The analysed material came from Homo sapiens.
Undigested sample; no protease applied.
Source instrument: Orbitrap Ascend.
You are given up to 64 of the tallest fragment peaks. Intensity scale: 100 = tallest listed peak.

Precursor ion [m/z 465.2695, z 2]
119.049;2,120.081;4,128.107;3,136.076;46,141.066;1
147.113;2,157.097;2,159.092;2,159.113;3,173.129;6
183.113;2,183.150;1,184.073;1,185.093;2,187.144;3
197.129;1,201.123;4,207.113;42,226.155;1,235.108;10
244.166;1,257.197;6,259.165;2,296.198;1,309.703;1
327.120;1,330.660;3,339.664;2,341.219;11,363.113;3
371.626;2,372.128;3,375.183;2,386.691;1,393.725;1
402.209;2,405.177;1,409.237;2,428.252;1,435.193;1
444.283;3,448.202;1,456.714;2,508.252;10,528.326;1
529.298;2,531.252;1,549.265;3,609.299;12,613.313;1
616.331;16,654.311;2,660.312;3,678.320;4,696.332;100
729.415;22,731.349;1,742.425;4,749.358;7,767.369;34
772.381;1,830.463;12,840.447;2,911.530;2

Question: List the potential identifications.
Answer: VTISTSPPK
Certainty: secure, 99%

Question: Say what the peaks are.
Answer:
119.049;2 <?>,120.081;4 <?>,128.107;3 <?>,136.076;46 <?>,141.066;1 <?>
147.113;2 <y1>,157.097;2 <?>,159.092;2 <?>,159.113;3 <?>,173.129;6 <a2>
183.113;2 <b2-H2O>,183.150;1 <?>,184.073;1 <?>,185.093;2 <?>,187.144;3 <?>
197.129;1 <?>,201.123;4 <b2>,207.113;42 <?>,226.155;1 <y2-H2O>,235.108;10 <?>
244.166;1 <y2>,257.197;6 <?>,259.165;2 <?>,296.198;1 <b3-H2O>,309.703;1 <?>
327.120;1 <?>,330.660;3 <?>,339.664;2 <?>,341.219;11 <y3>,363.113;3 <?>
371.626;2 <?>,372.128;3 <?>,375.183;2 <?>,386.691;1 <?>,393.725;1 <?>
402.209;2 <?>,405.177;1 <?>,409.237;2 <?>,428.252;1 <y4>,435.193;1 <?>
444.283;3 <?>,448.202;1 <?>,456.714;2 <?>,508.252;10 <?>,528.326;1 <?>
529.298;2 <y5>,531.252;1 <?>,549.265;3 <?>,609.299;12 <?>,613.313;1 <?>
616.331;16 <y6>,654.311;2 <?>,660.312;3 <?>,678.320;4 <?>,696.332;100 <?>
729.415;22 <y7>,731.349;1 <?>,742.425;4 <?>,749.358;7 <?>,767.369;34 <?>
772.381;1 <?>,830.463;12 <y8>,840.447;2 <?>,911.530;2 <?>

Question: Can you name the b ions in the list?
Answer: b2.